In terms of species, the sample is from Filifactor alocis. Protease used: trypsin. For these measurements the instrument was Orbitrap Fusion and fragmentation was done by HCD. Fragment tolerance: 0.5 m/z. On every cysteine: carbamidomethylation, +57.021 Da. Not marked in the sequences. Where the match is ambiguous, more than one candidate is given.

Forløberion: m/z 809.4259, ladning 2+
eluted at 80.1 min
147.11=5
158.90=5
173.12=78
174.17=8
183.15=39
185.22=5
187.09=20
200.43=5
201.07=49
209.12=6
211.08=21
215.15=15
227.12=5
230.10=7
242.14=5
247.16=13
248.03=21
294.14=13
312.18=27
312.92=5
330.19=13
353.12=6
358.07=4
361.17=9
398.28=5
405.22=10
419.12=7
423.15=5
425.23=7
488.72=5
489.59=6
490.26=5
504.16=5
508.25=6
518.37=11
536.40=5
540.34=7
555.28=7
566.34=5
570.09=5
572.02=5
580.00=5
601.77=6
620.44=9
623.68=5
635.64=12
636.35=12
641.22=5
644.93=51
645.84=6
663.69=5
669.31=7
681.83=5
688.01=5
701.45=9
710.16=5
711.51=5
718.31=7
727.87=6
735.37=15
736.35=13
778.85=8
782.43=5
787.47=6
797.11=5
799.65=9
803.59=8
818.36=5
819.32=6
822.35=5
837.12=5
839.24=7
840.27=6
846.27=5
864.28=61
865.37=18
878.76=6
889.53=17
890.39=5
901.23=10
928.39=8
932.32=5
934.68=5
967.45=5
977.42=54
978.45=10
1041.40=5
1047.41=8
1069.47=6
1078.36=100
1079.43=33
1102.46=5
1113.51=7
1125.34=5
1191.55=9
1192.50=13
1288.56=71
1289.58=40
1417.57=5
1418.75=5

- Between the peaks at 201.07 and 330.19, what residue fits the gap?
  That is a gap of 129.12, so it matches glutamate (E) (residue mass 129.04).

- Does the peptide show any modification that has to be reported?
  No, nothing to report.

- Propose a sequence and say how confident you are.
  SLEPITIEDMQITK (confidence 99%)

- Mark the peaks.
  y1 = 147.11, a2 = 173.12, b2-H2O = 183.15, b2 = 201.07, y2-H2O = 230.10, y2 = 248.03, b3-H2O = 312.18, b3 = 330.19, y3 = 361.17, b5 = 540.34, y5 = 620.44, b6 = 641.22, y11++ = 644.93, y6-NH3 = 718.31, y6 = 735.37, y7-H2O = 846.27, y7 = 864.28, y8 = 977.42, y8 M+1 = 978.45, y9 = 1078.36, y9 M+1 = 1079.43, y10 = 1191.55, y11 = 1288.56, y11 M+1 = 1289.58, y12 = 1417.57, y12 M+1 = 1418.75

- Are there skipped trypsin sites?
  None present.